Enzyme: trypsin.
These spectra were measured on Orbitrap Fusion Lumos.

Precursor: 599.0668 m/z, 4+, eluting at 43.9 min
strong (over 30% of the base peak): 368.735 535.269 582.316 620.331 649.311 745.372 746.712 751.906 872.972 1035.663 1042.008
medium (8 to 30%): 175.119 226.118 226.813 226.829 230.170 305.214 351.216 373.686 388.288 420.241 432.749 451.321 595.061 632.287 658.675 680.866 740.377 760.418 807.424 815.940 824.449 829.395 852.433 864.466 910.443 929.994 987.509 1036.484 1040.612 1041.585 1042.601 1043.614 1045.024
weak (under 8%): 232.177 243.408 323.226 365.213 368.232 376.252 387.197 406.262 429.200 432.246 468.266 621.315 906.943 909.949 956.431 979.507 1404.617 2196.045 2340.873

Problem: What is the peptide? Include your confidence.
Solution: [+304.2071]-N[+0.9840]DNPQAASRPWDK[+304.2071]ER
Reliability: 0.99

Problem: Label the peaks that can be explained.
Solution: b3+ 649.311, y3++ 368.735, y12+++ 582.316, y13+++ 620.331, y12++ 872.972, y10-NH3++ 751.906, b2+ 535.269, y1+ 175.119, y10++ 760.418, b12++ 829.395, b14+++ 740.377, y14+++ 658.675, tag ion 305.214, b1+ 420.241, y14++ 987.509, y12-NH3++ 864.466, y8-NH3++ 680.866, y11++ 824.449, y13++ 929.994, int. PQ 226.118, b3-NH3+ 632.287, y11-NH3++ 815.940, a3+ 621.315

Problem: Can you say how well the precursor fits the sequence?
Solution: Calculation gives m/z 599.0668, hence an error of 0.0 ppm.

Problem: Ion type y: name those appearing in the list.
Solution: y1, y3, y10, y11, y12, y13 and y14.